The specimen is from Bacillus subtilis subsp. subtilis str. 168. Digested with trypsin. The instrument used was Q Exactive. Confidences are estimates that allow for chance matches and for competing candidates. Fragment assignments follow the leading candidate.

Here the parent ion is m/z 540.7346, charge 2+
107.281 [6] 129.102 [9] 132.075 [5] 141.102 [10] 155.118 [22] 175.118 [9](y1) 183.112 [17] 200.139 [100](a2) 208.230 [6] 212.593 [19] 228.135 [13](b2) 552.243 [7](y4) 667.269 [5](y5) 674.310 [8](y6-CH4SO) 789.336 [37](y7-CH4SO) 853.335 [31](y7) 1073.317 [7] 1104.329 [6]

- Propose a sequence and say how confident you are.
  NIDADTEM[+15.9949]R (confidence 99%)